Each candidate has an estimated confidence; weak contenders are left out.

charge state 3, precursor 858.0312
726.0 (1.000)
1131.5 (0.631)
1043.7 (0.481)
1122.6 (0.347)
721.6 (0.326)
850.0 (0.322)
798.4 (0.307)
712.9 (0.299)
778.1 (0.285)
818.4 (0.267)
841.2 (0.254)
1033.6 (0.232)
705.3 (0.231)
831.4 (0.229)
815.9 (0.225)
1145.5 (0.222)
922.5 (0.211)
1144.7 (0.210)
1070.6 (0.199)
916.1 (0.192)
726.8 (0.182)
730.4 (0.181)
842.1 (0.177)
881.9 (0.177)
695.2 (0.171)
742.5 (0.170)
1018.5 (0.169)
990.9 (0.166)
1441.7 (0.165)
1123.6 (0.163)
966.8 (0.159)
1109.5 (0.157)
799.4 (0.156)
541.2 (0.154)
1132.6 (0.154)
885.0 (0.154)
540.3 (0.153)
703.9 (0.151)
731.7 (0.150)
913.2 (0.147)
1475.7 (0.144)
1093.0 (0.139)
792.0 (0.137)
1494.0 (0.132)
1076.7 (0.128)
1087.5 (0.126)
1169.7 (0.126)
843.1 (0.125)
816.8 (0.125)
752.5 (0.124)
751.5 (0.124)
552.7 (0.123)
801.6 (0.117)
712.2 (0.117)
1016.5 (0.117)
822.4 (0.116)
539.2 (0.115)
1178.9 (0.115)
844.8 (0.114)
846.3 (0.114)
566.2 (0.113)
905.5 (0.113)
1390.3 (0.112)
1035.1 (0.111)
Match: GLLDSEDC(+57.02)KLPC(+57.02)NPC(+57.02)ATTNAC(+47.98)GK, probability 0.85
Formula: C100H166N30O41S4
Precursor error: +0.3 ppm
Intensity explained: 29%
Residues the ladder does not order: G1-D4, E6-D7, C8-K9, P11-C12, P14-A16, N19-A20, C21-K23
Explained peaks:
y5 540.3
b12^2+ 695.2
y13^2+ 721.6
b7 730.4
y7 742.5
y14^2+ 778.1
b16^2+ 916.1
b17^2+ 966.8
b9 1018.5
y18^2+ 1043.7
y10 1070.6
y19^2+ 1087.5
b20^2+ 1109.5
b10 1131.5
b10 isotope 1132.6
y13 1441.7

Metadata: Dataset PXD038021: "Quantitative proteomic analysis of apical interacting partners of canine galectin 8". Organism(s): Canis lupus familiaris. Experimental condition: treatment: GST-galectin 8 pull-down; extract: apical biotinylation and two-step affinity purification. Proteolysis: trypsin. Tandem mass spectra were obtained on LTQ Orbitrap Elite by means of CID fragmentation. Low-resolution MS/MS; allow 0.5 m/z on fragment masses.